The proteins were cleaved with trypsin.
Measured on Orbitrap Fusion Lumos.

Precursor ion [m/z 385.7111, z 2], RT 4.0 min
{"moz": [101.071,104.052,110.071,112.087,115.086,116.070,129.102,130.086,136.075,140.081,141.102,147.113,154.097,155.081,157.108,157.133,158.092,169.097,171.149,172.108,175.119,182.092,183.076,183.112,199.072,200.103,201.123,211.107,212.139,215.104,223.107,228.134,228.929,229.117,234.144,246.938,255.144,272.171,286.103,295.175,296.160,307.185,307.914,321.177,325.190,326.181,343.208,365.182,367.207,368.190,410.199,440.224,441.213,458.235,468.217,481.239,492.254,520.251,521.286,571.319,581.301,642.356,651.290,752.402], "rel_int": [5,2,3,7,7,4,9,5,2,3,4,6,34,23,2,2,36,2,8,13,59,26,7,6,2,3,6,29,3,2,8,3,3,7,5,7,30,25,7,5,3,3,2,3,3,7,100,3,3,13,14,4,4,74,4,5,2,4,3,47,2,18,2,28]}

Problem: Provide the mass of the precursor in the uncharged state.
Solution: Mass (neutral) 769.408 Da, computed as (m/z − 1.00728) × 2.

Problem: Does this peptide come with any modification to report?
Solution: None to report.

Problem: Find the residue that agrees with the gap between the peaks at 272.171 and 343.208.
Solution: Difference 71.037, in line with alanine (A) (residue mass 71.037).

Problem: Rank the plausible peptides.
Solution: QALDAPR
Probability correct: 0.99

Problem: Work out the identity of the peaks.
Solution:
- 101.071: a(1)
- 112.087: imm R-NH3
- 141.102: int AP-CO
- 157.108: y(1)-H2O
- 158.092: y(1)-NH3
- 169.097: int AP
- 172.108: a(2)
- 175.119: y(1)
- 182.092: b(2)-H2O
- 183.076: b(2)-NH3
- 200.103: b(2)
- 201.123: int LD-CO
- 229.117: int LD
- 255.144: y(2)-NH3
- 272.171: y(2)
- 295.175: b(3)-H2O
- 296.160: b(3)-NH3
- 326.181: y(3)-NH3
- 343.208: y(3)
- 410.199: b(4)-H2O
- 440.224: y(4)-H2O
- 441.213: y(4)-NH3
- 458.235: y(4)
- 481.239: b(5)-H2O
- 571.319: y(5)
- 642.356: y(6)

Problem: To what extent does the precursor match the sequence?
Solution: Theoretical m/z = 385.7114, thus error = -0.8 ppm.

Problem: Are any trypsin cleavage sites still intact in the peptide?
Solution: No missed cleavages.

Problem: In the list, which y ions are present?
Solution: y1, y2, y3, y4, y5 and y6.